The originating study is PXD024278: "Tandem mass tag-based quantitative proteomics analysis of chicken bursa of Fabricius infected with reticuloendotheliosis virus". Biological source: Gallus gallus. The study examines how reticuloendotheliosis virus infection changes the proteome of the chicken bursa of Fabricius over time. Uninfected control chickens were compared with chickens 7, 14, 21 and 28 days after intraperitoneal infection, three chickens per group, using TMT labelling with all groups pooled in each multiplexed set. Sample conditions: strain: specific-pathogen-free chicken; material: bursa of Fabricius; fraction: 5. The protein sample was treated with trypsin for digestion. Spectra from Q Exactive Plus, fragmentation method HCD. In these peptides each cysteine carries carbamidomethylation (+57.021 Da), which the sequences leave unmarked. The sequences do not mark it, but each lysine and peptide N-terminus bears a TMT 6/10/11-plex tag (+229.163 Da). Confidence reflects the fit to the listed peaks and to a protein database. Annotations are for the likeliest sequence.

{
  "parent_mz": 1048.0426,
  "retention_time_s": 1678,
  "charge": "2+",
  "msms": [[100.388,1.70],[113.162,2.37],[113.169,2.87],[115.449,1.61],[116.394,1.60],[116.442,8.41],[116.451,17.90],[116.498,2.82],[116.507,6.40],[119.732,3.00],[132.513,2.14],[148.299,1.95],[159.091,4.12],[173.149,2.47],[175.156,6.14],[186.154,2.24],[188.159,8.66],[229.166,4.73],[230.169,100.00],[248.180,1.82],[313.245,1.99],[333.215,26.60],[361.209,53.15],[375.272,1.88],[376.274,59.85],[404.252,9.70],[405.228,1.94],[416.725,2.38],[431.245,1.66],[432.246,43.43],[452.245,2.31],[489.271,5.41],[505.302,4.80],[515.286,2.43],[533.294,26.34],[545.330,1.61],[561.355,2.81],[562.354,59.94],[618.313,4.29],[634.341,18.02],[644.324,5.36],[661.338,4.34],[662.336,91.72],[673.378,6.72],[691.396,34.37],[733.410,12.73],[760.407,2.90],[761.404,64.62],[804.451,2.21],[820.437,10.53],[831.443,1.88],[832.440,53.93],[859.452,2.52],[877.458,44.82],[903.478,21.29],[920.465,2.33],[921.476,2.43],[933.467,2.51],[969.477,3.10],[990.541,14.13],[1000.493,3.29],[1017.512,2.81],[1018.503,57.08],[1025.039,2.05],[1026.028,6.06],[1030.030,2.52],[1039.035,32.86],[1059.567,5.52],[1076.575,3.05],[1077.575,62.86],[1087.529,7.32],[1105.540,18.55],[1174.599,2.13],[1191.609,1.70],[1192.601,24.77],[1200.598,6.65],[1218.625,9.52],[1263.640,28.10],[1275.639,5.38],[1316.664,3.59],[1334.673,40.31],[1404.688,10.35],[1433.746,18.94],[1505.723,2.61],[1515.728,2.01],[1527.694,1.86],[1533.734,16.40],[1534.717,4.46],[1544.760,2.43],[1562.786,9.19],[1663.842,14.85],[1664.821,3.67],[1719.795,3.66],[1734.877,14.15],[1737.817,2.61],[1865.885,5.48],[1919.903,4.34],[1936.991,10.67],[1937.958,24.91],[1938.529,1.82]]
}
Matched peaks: 376.274 (y1 +K); 562.354 (y2 +W); 691.396 (y3 +E); 820.437 (y4 +E); 877.458 (y5 +G); 990.541 (y6 +L); 1077.575 (y7 +S); 1192.601 (y8 +D); 1263.640 (y9 +A); 1334.673 (y10 +A); 1433.746 (y11 +V); 1562.786 (y12 +E); 1663.842 (y13 +T); 1734.877 (y14 +A); 361.209 (b1 +M); 432.246 (b2 +A); 533.294 (b3 +T); 662.336 (b4 +E); 761.404 (b5 +V); 832.440 (b6 +A); 903.478 (b7 +A); 1018.503 (b8 +D); 1105.540 (b9 +S); 1218.625 (b10 +L); 1275.639 (b11 +G); 1404.688 (b12 +E); 1533.734 (b13 +E); 1719.795 (b14 +W); 545.330 (y2-NH3); 859.452 (y5-H2O); 1059.567 (y7-H2O); 1174.599 (y8-H2O); 1316.664 (y10-H2O); 1544.760 (y12-H2O); 515.286 (b3-H2O); 644.324 (b4-H2O); 1000.493 (b8-H2O); 1087.529 (b9-H2O); 1515.728 (b13-H2O); 333.215 (a1); 404.252 (a2); 505.302 (a3); 634.341 (a4); 733.410 (a5); 804.451 (a6); 1505.723 (a13); 1039.035 (prec-H2O 2+); 159.091 (W immonium); 230.169 (intact tag)
Putative IDs: {"MATEVAADSLGEEWK": "99%"}
Bond coverage: 14 of 14 | Order not shown by the fragments: none